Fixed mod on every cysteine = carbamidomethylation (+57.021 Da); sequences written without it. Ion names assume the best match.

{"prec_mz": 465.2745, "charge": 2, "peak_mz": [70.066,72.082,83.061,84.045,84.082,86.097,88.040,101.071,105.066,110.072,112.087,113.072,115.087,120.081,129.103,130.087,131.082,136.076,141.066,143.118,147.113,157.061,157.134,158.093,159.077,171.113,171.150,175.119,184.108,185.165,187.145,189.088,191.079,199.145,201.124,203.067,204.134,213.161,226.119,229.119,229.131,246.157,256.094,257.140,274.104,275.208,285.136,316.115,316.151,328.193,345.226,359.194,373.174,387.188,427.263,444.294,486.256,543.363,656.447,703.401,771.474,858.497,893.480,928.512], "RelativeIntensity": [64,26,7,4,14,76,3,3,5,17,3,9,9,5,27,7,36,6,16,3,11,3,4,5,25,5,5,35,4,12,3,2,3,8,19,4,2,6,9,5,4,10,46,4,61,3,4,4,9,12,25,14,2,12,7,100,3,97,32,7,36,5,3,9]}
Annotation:
175.119  y1
246.157  y2
345.226  y3
444.294  y4
543.363  y5
656.447  y6
771.474  y7
159.077  b2
274.104  b3
387.188  b4
486.256  b5
158.093  y1-17
229.131  y2-17
427.263  y4-17
141.066  b2-18
256.094  b3-18
131.082  a2
359.194  a4
143.118  int. VA-28
171.113  int. VA
171.150  int. VV-28
185.165  int. LV-28
199.145  int. VV
201.124  int. DL-28
203.067  int. SD
213.161  int. LV
229.119  int. DL
316.151  int. SDL
72.082  imm. V
86.097  imm. L/I
88.040  imm. D
112.087  imm. R-17
First choice: ASDLVVVAR - 99%
Elemental formula: C40H72N12O13; Monoisotopic mass: 928.5342 Da; Share of listed intensity explained: 73%; Cleavages seen: 7 of 8; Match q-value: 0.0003; Source protein: Universal stress protein (SRIMR7_28480, A0ABY3Z7H1); Neutral mass: 928.534 Da; Order not fixed by the main ion series: A1-S2

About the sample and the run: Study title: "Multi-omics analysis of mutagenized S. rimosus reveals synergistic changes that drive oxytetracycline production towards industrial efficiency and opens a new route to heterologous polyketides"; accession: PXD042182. Biological source: Streptomyces rimosus subsp. rimosus. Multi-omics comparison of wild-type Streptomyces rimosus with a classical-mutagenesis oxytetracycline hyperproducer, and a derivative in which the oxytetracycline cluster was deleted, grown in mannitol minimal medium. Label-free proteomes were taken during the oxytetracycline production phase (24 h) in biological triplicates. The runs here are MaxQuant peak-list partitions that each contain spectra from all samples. Experimental condition: material: cells. Digestion: trypsin. Instrument: Q Exactive HF. Note that fragments of known charge are reported as if singly charged.